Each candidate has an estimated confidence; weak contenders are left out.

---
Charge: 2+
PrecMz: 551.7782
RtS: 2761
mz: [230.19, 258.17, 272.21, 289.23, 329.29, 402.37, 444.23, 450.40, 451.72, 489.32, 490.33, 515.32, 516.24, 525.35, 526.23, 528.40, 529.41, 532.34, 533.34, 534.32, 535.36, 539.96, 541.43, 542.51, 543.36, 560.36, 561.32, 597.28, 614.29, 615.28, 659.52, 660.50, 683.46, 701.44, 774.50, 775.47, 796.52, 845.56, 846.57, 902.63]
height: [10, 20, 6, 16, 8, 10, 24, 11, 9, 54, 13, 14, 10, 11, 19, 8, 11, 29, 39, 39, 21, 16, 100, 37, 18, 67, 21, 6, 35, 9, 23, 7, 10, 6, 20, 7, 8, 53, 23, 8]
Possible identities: {"AE(cam)ADVASLNR": 0.70}
Observed mass: 1101.542 Da
Annotated peaks: 230.19: a2, 258.17: b2, 272.21: y2-NH3, 289.23: y2, 329.29: b3, 402.37: y3, 444.23: b4, 489.32: y4, 490.33: y4 isotope, 515.32: a5, 525.35: b5-H2O, 560.36: y5, 561.32: y5 isotope, 597.28: b6-NH3, 614.29: b6, 615.28: b6 isotope, 659.52: y6, 660.50: y6 isotope, 701.44: b7, 774.50: y7, 775.47: y7 isotope, 796.52: b8-H2O, 845.56: y8, 846.57: y8 isotope

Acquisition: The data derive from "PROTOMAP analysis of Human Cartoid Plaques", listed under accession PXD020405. Taxonomy: Homo sapiens. Sample details: material: carotid atherosclerotic plaque tissue; clinical group: carotid atherosclerosis; method: SDS-PAGE in-gel tryptic digest, label-free LC-MS/MS; fraction: gel band 14. Digest: trypsin. Precursors were fragmented using CID. The fragment scans are low resolution (about ±0.5 m/z).